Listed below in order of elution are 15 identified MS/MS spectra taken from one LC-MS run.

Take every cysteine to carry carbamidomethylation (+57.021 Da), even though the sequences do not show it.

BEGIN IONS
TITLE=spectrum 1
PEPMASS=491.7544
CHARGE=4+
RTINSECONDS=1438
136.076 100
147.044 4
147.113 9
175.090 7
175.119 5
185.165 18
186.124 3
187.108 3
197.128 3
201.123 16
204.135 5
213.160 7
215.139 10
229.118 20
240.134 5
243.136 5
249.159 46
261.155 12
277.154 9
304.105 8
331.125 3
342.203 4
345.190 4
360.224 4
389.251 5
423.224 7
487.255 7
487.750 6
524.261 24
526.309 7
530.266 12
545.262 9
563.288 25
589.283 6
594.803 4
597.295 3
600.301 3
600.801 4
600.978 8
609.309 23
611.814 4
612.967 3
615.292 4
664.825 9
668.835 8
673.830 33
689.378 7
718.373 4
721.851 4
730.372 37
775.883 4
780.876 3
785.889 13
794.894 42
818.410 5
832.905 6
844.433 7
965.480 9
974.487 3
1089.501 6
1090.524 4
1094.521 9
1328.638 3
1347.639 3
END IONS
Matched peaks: 147.113 [y1+ +K]; 204.135 [y2+ +G]; 261.155 [y3+ +G]; 360.224 [y4+ +V]; 423.224 [y8++]; 974.487 [y9+ +E]; 487.750 [y9++]; 545.262 [y10++ +D]; 609.309 [y11++ +K]; 673.830 [y12++ +E]; 730.372 [y13++ +I]; 487.255 [y13+++]; 794.894 [y14++ +E]; 530.266 [y14+++]; 844.433 [y15++ +V]; 563.288 [y15+++]; 600.978 [y16+++ +L]; 277.154 [b2+ +YL]; 186.124 [y2-H2O+]; 187.108 [y2-NH3+]; 600.301 [y11-H2O++]; 600.801 [y11-NH3++]; 1328.638 [y12-H2O+]; 664.825 [y12-H2O++]; 721.851 [y13-NH3++]; 785.889 [y14-H2O++]; 249.159 [a2+]; 185.165 [LV-CO internal]; 201.123 [VE-CO internal]; 213.160 [LV internal]; 215.139 [EI-CO internal]; 229.118 [VE internal]; 243.136 [EI internal]; 342.203 [LVE internal]; 136.076 [imm(Y)]
Match: YLVEIEKDEEREAVGGK [99%]
Explained intensity: 76%; Bonds covered: 13 of 16; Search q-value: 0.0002; Neutral mass: 1962.988 Da
Looks chimeric with: MATNDVNKEFEYHTIR, 4+, precursor 492.74. Ions: 175.119 [y1+]; 389.251 [y3+]; 526.309 [y4+]; 818.410 [y6+]; 965.480 [y7+]; 1094.521 [y8+]

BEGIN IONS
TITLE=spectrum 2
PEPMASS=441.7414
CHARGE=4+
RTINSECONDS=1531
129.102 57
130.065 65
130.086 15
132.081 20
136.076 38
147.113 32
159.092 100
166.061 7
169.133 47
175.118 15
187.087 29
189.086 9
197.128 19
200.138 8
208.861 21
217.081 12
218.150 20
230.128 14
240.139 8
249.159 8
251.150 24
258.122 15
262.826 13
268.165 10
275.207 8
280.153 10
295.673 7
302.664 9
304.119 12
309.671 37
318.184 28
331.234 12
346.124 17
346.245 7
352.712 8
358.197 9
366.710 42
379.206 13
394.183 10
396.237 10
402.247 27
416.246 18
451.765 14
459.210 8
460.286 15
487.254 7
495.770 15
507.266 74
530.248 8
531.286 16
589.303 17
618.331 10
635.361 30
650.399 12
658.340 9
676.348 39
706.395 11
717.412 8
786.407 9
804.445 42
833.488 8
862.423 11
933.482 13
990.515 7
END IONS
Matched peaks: 147.113 [y1+ +K]; 218.150 [y2+ +A]; 331.234 [y3+ +L]; 676.348 [y6+ +SEE]; 862.423 [y7+ +W]; 635.361 [b6+]; 318.184 [b6++]; 366.710 [b7++ +P]; 416.246 [b8++ +V]; 451.765 [b9++ +A]; 129.102 [y1-H2O+]; 130.086 [y1-NH3+]; 200.138 [y2-H2O+]; 658.340 [y6-H2O+]; 618.331 [b6-NH3+]; 309.671 [b6-NH3++]; 358.197 [b7-NH3++]; 268.165 [PVA internal]; 346.124 [SEE internal]; 379.206 [IHGA internal]; 394.183 [HGAQ internal]; 459.210 [SEEL internal]; 159.092 [imm(W)]
Match: KIHGAQPVAWSEELAK [99%]
Explained intensity: 43%; Bonds covered: 8 of 15; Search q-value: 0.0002; Neutral mass: 1762.936 Da

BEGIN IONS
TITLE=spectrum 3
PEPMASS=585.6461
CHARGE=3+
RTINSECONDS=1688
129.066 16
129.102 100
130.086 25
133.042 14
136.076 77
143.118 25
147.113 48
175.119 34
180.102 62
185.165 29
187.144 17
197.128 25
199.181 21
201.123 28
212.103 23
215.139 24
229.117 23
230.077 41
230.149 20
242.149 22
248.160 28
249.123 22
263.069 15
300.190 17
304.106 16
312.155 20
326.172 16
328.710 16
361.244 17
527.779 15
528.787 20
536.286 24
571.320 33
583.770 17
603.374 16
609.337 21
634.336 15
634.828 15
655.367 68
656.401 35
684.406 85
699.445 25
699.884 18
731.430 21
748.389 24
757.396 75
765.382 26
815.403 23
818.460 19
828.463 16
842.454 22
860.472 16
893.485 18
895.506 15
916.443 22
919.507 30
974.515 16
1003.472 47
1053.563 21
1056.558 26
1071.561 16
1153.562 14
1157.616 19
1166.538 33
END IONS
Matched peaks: 147.113 [y1+ +K]; 248.160 [y2+ +T]; 361.244 [y3+ +I]; 731.430 [y6+ +IQE]; 818.460 [y7+ +S]; 919.507 [y8+ +T]; 1056.558 [y9+ +H]; 528.787 [y9++]; 1157.616 [y10+ +T]; 699.884 [y12++ +LQ]; 757.396 [y13++ +D]; 842.454 [y15++ +GI]; 129.066 [b2+ +AG]; 242.149 [b3+ +I]; 129.102 [y1-H2O+]; 130.086 [y1-NH3+]; 230.149 [y2-H2O+]; 634.336 [y11-H2O++]; 634.828 [y11-NH3++]; 748.389 [y13-H2O++]
Match: AGIDLQTHTSIQEITK [99%]
Explained intensity: 33%; Bonds covered: 12 of 15; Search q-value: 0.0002; Neutral mass: 1753.916 Da
Looks chimeric with: LM[Oxidation]DTLYSTCPHFVR, 3+, precursor 585.94. Ions: 175.119 [y1+]; 655.367 [y5+]; 916.443 [y7+]; 1003.472 [y8+]; 1166.538 [y9+]

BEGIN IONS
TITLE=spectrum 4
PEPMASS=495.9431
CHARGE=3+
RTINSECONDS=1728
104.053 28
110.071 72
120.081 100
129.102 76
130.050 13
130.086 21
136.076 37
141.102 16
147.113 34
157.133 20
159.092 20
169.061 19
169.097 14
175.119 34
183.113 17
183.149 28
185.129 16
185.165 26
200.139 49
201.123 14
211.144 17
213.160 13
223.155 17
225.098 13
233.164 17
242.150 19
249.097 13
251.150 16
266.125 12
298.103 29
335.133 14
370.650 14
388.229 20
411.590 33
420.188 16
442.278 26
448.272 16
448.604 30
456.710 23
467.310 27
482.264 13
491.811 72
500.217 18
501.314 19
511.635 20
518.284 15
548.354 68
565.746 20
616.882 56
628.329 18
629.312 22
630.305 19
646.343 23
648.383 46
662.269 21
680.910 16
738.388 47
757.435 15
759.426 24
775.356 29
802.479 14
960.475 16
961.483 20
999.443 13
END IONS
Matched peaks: 147.113 [y1+ +K]; 518.284 [y4+ +EEL]; 646.343 [y5+ +Q]; 759.426 [y6+ +L]; 628.329 [b5+]; 129.102 [y1-H2O+]; 130.086 [y1-NH3+]; 629.312 [y5-NH3+]; 482.264 [b4-H2O+]
Match: EKEIQVLQEELK [90%]
Explained intensity: 15%; Bonds covered: 5 of 11; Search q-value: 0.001; From protein: Annexin (PMEA_00013081, A0AAU9WXR4); Neutral mass: 1484.807 Da

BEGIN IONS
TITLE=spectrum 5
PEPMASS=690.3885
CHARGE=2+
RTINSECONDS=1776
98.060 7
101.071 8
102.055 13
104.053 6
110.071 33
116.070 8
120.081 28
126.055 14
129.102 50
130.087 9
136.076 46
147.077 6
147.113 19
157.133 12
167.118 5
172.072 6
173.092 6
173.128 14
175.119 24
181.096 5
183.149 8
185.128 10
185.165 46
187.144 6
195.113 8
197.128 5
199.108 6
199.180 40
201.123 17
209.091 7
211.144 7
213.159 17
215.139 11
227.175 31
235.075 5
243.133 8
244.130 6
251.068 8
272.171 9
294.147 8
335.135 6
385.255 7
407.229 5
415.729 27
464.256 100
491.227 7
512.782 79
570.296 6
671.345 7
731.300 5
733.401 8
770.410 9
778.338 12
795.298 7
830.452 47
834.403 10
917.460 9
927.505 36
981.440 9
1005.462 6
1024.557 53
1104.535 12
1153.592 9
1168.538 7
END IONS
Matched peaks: 175.119 [y1+ +R]; 385.255 [y3+ +PI]; 733.401 [y6+ +GYQ]; 830.452 [y7+ +P]; 415.729 [y7++]; 927.505 [y8+ +P]; 464.256 [y8++]; 1024.557 [y9+ +P]; 512.782 [y9++]; 1153.592 [y10+ +E]; 227.175 [b2+ +IL]; 199.180 [a2+]; 167.118 [PP-CO internal]; 183.149 [PI-CO internal]; 195.113 [PP internal]; 211.144 [PI internal]; 215.139 [LE-CO internal]; 243.133 [LE internal]; 101.071 [imm(Q)]; 102.055 [imm(E)]; 136.076 [imm(Y)]
Match: ILEPPPGYQPIR [99%]
Explained intensity: 54%; Bonds covered: 7 of 11; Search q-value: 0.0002; Neutral mass: 1378.762 Da

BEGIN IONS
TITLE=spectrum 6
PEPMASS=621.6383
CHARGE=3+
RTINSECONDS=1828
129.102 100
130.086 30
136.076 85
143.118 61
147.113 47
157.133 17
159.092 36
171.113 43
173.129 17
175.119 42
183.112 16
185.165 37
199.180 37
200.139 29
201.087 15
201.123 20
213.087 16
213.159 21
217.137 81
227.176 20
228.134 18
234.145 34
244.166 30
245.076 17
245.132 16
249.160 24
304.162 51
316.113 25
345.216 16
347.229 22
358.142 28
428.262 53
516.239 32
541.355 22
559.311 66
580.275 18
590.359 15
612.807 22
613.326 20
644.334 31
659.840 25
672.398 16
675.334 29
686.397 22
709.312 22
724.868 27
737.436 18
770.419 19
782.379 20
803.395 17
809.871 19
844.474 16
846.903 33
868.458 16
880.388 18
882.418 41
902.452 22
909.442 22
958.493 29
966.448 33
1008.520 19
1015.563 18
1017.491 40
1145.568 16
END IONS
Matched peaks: 147.113 [y1+ +K]; 234.145 [y2+ +S]; 347.229 [y3+ +L]; 559.311 [y5+ +PD]; 672.398 [y6+ +I]; 902.452 [y8+ +DD]; 1145.568 [y10+ +DK]; 675.334 [y12++ +GF]; 724.868 [y13++ +V]; 782.379 [y14++ +D]; 846.903 [y15++ +E]; 882.418 [y16++ +A]; 171.113 [b2+ +VA]; 129.102 [y1-H2O+]; 130.086 [y1-NH3+]; 143.118 [a2+]; 316.113 [AED internal]
Match: VAEDVGFDKDDIPDLSK [99%]
Explained intensity: 34%; Bonds covered: 12 of 16; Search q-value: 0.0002; Neutral mass: 1861.893 Da

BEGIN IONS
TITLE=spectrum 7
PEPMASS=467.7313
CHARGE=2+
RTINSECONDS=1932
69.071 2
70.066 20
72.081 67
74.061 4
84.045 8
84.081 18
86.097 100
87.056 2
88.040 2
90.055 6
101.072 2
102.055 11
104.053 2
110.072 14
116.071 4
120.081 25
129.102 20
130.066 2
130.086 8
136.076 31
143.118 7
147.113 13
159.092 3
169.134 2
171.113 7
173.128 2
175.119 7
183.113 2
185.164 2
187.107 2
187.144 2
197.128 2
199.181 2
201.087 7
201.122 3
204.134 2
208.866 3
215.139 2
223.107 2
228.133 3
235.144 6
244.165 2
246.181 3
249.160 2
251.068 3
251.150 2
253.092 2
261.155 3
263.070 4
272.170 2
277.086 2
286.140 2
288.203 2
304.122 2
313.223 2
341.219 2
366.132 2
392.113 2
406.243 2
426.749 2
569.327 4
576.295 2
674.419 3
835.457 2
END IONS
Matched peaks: 90.055 [y1+ +A]; 366.132 [y3+ +M[Oxidation]E]; 171.113 [b2+ +IG]; 341.219 [b4+ +LG]; 569.327 [b6+ +LD]; 201.087 [y2-H2O+]; 143.118 [a2+]; 313.223 [a4+]; 228.133 [GLG internal]; 286.140 [GLD internal]; 392.113 [DM[Oxidation]E internal]; 84.045 [imm(E-H2O)]; 86.097 [imm(L/I)]; 88.040 [imm(D)]; 102.055 [imm(E)]; 104.053 [imm(M)]
Match: IGLGLDM[Oxidation]EA [95%]
Explained intensity: 35%; Bonds covered: 4 of 8; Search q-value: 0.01; Neutral mass: 933.448 Da

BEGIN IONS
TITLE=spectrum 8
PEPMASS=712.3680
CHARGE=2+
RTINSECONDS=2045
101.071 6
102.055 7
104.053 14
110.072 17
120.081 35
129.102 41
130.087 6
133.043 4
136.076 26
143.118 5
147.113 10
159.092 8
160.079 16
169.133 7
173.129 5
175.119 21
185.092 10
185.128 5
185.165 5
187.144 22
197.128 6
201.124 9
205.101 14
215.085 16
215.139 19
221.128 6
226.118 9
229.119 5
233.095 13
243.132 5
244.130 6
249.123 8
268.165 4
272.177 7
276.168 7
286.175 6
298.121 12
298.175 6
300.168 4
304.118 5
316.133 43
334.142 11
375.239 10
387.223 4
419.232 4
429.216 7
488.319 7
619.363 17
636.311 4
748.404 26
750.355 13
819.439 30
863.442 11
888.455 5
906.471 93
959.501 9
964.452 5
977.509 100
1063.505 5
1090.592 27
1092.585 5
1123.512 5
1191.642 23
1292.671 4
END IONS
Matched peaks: 175.119 [y1+ +R]; 276.168 [y2+ +T]; 375.239 [y3+ +V]; 488.319 [y4+ +I]; 619.363 [y5+ +M]; 748.404 [y6+ +E]; 819.439 [y7+ +A]; 906.471 [y8+ +S]; 977.509 [y9+ +A]; 1090.592 [y10+ +L]; 1191.642 [y11+ +T]; 233.095 [b2+ +MT]; 334.142 [b3+ +T]; 888.455 [y8-H2O+]; 959.501 [y9-H2O+]; 215.085 [b2-H2O+]; 316.133 [b3-H2O+]; 429.216 [b4-H2O+]; 205.101 [a2+]; 173.129 [VT-CO internal]; 185.128 [LA internal]; 187.144 [TL-CO internal]; 197.128 [TL-H2O internal]; 201.124 [VT internal]; 215.139 [TL internal]; 268.165 [TLA-H2O internal]; 286.175 [TLA internal]; 387.223 [TTLA internal]; 102.055 [imm(E)]; 104.053 [imm(M)]
Match: MTTLASAEMIVTR [99%]
Explained intensity: 64%; Bonds covered: 11 of 12; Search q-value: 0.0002; Neutral mass: 1422.721 Da

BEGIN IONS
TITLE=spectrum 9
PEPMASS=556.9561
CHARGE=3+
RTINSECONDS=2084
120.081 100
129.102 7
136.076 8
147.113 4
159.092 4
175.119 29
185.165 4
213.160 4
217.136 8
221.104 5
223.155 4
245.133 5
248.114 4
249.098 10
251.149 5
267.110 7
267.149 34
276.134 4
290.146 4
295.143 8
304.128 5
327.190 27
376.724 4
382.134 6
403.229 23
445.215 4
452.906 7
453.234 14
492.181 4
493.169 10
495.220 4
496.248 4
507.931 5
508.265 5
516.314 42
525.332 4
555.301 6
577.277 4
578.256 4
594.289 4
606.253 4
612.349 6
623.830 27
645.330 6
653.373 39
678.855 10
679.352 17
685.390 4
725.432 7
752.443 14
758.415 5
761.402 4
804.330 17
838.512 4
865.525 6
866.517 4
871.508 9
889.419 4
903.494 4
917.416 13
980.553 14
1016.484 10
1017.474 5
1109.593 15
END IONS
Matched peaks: 175.119 [y1+ +R]; 290.146 [y2+ +D]; 403.229 [y3+ +L]; 516.314 [y4+ +L]; 653.373 [y5+ +H]; 327.190 [y5++]; 752.443 [y6+ +V]; 376.724 [y6++]; 865.525 [y7+ +I]; 980.553 [y8+ +D]; 1109.593 [y9+ +E]; 555.301 [y9++]; 623.830 [y10++ +H]; 507.931 [y12+++ +FQ]; 295.143 [b2+ +FF]; 804.330 [b6+]; 917.416 [b7+ +I]; 1016.484 [b8+ +V]; 577.277 [b9++ +H]; 678.855 [y11-H2O++]; 679.352 [y11-NH3++]; 267.149 [a2+]; 889.419 [a7+]; 185.165 [IV-CO internal]; 213.160 [IV internal]; 223.155 [HL-CO internal]; 249.098 [HE-H2O internal]; 251.149 [HL internal]; 267.110 [HE internal]; 276.134 [FQ internal]; 382.134 [HED internal]; 495.220 [HEDI internal]; 120.081 [imm(F)]; 508.265 [y12+++ iso1]
Match: FFQHEDIVHLLDR [99%]
Explained intensity: 76%; Bonds covered: 12 of 12; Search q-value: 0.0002; From protein: AB hydrolase-1 domain-containing protein (pdam_00011202, A0A3M6TSH4); Neutral mass: 1667.846 Da

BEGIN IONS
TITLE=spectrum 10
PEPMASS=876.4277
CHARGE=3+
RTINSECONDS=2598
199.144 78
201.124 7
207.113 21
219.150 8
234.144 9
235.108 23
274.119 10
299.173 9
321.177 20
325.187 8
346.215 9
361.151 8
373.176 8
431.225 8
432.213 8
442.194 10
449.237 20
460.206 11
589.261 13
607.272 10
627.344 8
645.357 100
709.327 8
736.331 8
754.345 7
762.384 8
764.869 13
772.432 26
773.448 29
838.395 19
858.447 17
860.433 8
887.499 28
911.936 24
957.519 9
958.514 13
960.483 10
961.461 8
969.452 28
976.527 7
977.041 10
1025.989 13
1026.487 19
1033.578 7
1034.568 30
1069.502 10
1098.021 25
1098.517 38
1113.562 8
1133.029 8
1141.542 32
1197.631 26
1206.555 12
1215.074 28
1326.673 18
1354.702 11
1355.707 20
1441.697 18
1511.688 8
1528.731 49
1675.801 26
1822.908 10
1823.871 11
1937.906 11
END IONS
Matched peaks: 234.144 [y2+ +SK]; 321.177 [y3+ +S]; 449.237 [y4+ +Q]; 645.357 [y6+ +PV]; 773.448 [y7+ +K]; 887.499 [y8+ +N]; 1034.568 [y9+ +F]; 1197.631 [y10+ +Y]; 1326.673 [y11+ +E]; 1441.697 [y12+ +D]; 1528.731 [y13+ +S]; 764.869 [y13++]; 1675.801 [y14+ +F]; 838.395 [y14++]; 911.936 [y15++ +F]; 1937.906 [y16+ +D]; 969.452 [y16++]; 1025.989 [y17++ +L]; 1069.502 [y18++ +S]; 1098.021 [y19++ +G]; 1141.542 [y20++ +S]; 1215.074 [y21++ +F]; 199.144 [b2+ +VV]; 346.215 [b3+ +F]; 431.225 [y4-H2O+]; 432.213 [y4-NH3+]; 627.344 [y6-H2O+]; 1511.688 [y13-NH3+]; 1133.029 [y20-NH3++]; 1206.555 [y21-NH3++]; 201.124 [SL internal]; 207.113 [FS-CO internal]; 235.108 [FS internal]; 325.187 [PVQ internal]; 1026.487 [y17++ iso1]; 1098.517 [y19++ iso1]
Match: VVFSGSLDFFSDEYFNKPVQSSK [99%]
Explained intensity: 74%; Bonds covered: 19 of 22; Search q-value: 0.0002; Neutral mass: 2626.261 Da

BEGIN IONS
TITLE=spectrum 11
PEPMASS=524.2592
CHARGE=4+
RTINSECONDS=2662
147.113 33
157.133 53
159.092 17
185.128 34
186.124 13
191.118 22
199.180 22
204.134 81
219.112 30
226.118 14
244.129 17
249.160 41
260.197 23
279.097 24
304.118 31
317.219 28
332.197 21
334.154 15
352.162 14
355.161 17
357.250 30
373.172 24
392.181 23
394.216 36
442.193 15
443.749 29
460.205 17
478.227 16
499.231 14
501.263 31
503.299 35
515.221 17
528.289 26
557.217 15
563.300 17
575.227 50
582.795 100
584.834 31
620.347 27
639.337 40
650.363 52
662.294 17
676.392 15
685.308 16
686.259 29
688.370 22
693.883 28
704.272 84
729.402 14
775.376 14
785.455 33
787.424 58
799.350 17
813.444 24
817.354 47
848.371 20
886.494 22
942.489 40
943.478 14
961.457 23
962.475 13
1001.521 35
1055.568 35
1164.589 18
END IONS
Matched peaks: 147.113 [y1+ +K]; 204.134 [y2+ +G]; 317.219 [y3+ +I]; 503.299 [y4+ +W]; 650.363 [y5+ +F]; 787.424 [y6+ +H]; 394.216 [y6++]; 886.494 [y7+ +V]; 443.749 [y7++]; 1001.521 [y8+ +D]; 501.263 [y8++]; 1164.589 [y9+ +Y]; 582.795 [y9++]; 639.337 [y10++ +L]; 244.129 [b2+ +DK]; 373.172 [b3+ +E]; 460.205 [b4+ +S]; 575.227 [b5+ +D]; 704.272 [b6+ +E]; 817.354 [b7+ +L]; 186.124 [y2-H2O+]; 226.118 [b2-H2O+]; 355.161 [b3-H2O+]; 442.193 [b4-H2O+]; 557.217 [b5-H2O+]; 686.259 [b6-H2O+]; 799.350 [b7-H2O+]; 279.097 [YD internal]; 334.154 [FW internal]; 352.162 [DVH internal]; 392.181 [LYD internal]; 499.231 [DVHF internal]; 515.221 [YDVH internal]; 159.092 [imm(W)]
Match: DKESDELLYDVHFWIGK [99%]
Explained intensity: 59%; Bonds covered: 15 of 16; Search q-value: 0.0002; From protein: Gelsolin-like domain-containing protein (PMEA_00025899, A0AAU9W0B7); Neutral mass: 2093.008 Da
Looks chimeric with: LAFAIIEHLSSELK, 3+, precursor 524.30. Ions: 185.128 [b2+]; 260.197 [y2+]; 332.197 [b3+]; 563.300 [y5+]; 676.392 [y6+]; 813.444 [y7+]; 942.489 [y8+]; 1055.568 [y9+]

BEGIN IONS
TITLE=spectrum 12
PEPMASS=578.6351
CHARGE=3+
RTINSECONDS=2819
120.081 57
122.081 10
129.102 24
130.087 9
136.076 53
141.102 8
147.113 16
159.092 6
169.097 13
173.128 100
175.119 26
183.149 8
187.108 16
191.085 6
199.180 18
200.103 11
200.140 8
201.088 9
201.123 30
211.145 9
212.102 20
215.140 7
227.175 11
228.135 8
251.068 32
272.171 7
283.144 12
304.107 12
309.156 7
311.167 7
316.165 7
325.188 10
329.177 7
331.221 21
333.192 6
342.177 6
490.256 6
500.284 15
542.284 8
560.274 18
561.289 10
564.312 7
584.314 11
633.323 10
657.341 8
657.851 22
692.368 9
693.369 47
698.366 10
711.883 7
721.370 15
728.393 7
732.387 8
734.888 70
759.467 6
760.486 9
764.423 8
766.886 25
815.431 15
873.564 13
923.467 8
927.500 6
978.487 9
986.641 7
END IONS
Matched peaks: 147.113 [y1+ +K]; 728.393 [y6+]; 815.431 [y7+ +S]; 978.487 [y8+ +Y]; 342.177 [b3+ +QNV]; 657.341 [b6+ +PFA]; 129.102 [y1-H2O+]; 130.087 [y1-NH3+]; 120.081 [imm(F)]; 136.076 [imm(Y)]
Match: QNVPFAVYSSFSFIK [85%]; else SIM[Oxidation]AFNLSFLFDRR isolated at M+1 [10%]
Another sequence also explains some of the peaks.
Explained intensity: 20%; Bonds covered: 6 of 14; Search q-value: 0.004; From protein: Hemicentin-1 (pdam_00003192, A0A3M6UB96); Neutral mass: 1732.883 Da

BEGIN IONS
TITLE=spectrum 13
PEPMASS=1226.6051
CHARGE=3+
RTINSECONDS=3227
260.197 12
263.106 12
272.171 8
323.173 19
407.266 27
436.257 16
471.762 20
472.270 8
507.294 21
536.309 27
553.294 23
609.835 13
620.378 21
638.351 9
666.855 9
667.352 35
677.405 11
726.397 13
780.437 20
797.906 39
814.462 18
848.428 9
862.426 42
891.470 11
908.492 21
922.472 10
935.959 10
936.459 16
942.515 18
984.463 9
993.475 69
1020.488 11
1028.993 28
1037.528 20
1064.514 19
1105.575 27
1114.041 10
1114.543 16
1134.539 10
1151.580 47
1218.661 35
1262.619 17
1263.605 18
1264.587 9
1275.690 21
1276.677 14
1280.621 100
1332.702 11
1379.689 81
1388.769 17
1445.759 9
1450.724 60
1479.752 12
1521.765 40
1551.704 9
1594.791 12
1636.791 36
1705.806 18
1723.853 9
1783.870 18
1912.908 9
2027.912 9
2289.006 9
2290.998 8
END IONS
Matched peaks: 260.197 [y2+ +LK]; 407.266 [y3+ +F]; 536.309 [y4+ +E]; 667.352 [y5+ +M]; 780.437 [y6+ +L]; 908.492 [y7+ +Q]; 1037.528 [y8+ +E]; 1151.580 [y9+ +N]; 1280.621 [y10+ +E]; 1379.689 [y11+ +V]; 1450.724 [y12+ +A]; 1521.765 [y13+ +A]; 1636.791 [y14+ +D]; 1783.870 [y15+ +F]; 1912.908 [y16+ +E]; 2027.912 [y17+ +D]; 1276.677 [b12+]; 1114.543 [b21++]; 891.470 [y7-NH3+]; 1262.619 [y10-H2O+]; 1263.605 [y10-NH3+]; 323.173 [PPQ internal]; 436.257 [PPQL internal]; 507.294 [PPQLA internal]
Match: GVPPQLAKGHQYLGGFDEFDAAVENEQLMEFLK [99%]
Explained intensity: 51%; Bonds covered: 17 of 32; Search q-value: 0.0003; From protein: SH3 domain-binding glutamic acid-rich-like protein (PMEA_00016318, A0AAU9VNB9); Neutral mass: 3676.793 Da

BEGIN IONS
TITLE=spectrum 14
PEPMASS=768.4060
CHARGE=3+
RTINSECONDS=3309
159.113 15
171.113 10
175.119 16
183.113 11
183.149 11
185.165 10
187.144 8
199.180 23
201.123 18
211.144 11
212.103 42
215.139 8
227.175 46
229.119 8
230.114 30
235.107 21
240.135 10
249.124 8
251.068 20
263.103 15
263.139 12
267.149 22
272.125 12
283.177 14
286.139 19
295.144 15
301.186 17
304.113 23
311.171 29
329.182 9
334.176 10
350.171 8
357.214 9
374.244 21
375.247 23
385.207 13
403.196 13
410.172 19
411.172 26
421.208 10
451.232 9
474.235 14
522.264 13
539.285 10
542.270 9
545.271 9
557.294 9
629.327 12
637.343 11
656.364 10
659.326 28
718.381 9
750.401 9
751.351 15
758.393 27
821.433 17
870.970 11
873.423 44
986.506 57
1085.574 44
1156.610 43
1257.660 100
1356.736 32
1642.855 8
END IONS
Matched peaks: 175.119 [y1+ +R]; 451.232 [y3+ +FE]; 522.264 [y4+ +A]; 659.326 [y5+ +H]; 758.393 [y6+ +V]; 873.423 [y7+ +D]; 986.506 [y8+ +L]; 1085.574 [y9+ +V]; 1156.610 [y10+ +A]; 1257.660 [y11+ +T]; 629.327 [y11++]; 1356.736 [y12+ +V]; 821.433 [y15++ +GDL]; 870.970 [y16++ +V]; 230.114 [b3+ +AAS]; 329.182 [b4+ +V]; 212.103 [b3-H2O+]; 311.171 [b4-H2O+]; 474.235 [b5-H2O+]; 545.271 [b6-H2O+]; 301.186 [a4+]; 171.113 [AV internal]; 183.113 [VT-H2O internal]; 201.123 [VT internal]; 229.119 [DL internal]; 235.107 [YA internal]; 263.139 [VY internal]; 272.125 [VGD internal]; 286.139 [GDL internal]; 334.176 [VYA internal]; 350.171 [SVY internal]; 385.207 [VGDL internal]; 421.208 [ASVY internal]
Match: AASVYAVGDLVTAVLDVHAFER [99%]
Explained intensity: 62%; Bonds covered: 15 of 21; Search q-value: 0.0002; Neutral mass: 2302.196 Da

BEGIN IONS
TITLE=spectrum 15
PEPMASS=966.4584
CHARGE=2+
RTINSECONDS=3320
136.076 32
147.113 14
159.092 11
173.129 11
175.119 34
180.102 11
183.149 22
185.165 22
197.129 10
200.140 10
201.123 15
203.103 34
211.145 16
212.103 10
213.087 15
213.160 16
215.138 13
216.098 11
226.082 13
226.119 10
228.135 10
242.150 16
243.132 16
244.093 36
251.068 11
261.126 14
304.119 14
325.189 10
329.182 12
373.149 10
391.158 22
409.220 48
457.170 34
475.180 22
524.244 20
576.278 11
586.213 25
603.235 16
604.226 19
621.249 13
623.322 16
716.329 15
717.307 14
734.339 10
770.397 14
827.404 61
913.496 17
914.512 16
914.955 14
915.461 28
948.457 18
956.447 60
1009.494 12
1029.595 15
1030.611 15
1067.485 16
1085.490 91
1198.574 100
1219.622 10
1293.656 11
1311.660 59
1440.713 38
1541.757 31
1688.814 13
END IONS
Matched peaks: 175.119 [y1+ +R]; 409.220 [y3+ +SF]; 524.244 [y4+ +D]; 623.322 [y5+ +V]; 827.404 [y7+ +GF]; 956.447 [y8+ +E]; 1085.490 [y9+ +E]; 1198.574 [y10+ +L]; 1311.660 [y11+ +L]; 1440.713 [y12+ +E]; 1541.757 [y13+ +T]; 1688.814 [y14+ +F]; 244.093 [b2+ +QD]; 391.158 [b3+ +F]; 621.249 [b5+ +TE]; 734.339 [b6+ +L]; 1067.485 [y9-H2O+]; 1293.656 [y11-H2O+]; 226.082 [b2-H2O+]; 373.149 [b3-H2O+]; 475.180 [b4-NH3+]; 603.235 [b5-H2O+]; 604.226 [b5-NH3+]; 716.329 [b6-H2O+]; 717.307 [b6-NH3+]; 216.098 [a2+]; 215.138 [EL-CO internal]; 243.132 [EL internal]
Match: QDFTELLEEGFVDSFR [99%]
Explained intensity: 59%; Bonds covered: 12 of 15; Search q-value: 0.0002; Neutral mass: 1930.902 Da

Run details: The biological material was derived from Pocillopora acuta. The study asks which coral proteins change at the onset of metamorphosis, from swimming planula to the metamorphosis-committed settler (stage 4). Pools of larvae from distinct brooding Pocillopora acuta parent colonies were sampled at both stages to consider maternal carry-over effects. The proteins underwent trypsin digestion. Run on Q Exactive HF, fragmented with HCD.